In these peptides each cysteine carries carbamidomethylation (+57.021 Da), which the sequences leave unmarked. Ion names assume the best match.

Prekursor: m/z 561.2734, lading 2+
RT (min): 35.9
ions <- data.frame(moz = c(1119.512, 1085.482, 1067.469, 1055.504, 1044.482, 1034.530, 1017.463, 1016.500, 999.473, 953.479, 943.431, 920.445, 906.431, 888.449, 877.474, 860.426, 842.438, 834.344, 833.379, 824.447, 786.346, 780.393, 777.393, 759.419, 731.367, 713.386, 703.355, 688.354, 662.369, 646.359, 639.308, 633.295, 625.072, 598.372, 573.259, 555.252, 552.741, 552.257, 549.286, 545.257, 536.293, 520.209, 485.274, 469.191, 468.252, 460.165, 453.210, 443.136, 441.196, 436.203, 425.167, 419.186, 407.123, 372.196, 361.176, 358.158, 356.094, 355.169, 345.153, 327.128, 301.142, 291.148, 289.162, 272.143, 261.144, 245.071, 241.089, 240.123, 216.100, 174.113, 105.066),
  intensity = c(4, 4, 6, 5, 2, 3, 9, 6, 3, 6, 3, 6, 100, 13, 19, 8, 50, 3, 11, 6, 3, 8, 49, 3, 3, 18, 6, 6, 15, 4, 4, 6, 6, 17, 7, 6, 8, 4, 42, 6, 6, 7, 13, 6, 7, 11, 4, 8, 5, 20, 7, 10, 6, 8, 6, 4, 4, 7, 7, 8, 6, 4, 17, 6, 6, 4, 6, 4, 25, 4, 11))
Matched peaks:
- 216.10: b2
- 289.16: y2
- 327.13: b3-18
- 436.20: y3
- 443.14: b4-17
- 460.17: b4
- 545.26: a5
- 549.29: y4
- 552.26: p-18^2+
- 555.25: b5-18
- 573.26: b5
- 598.37: y5-64
- 662.37: y5
- 777.39: y6
- 833.38: b7
- 842.44: y7-64
- 906.43: y7
- 1016.50: y8-18
- 1017.46: y8-17
Top candidate: SQEDILM(ox)NR (confidence 0.99)
PTMs: oxidation on M7 | Calculated mass: 1120.5183 Da | Matched intensity: 56% | Bond coverage: 6 of 8 | Order not fixed by the main ion series: S1-Q2, N8-R9

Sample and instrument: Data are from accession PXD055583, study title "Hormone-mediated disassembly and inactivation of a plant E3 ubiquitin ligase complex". The material is from Arabidopsis thaliana. The protein sample was treated with trypsin for digestion. What were the spectra measured on? TripleTOF 5600.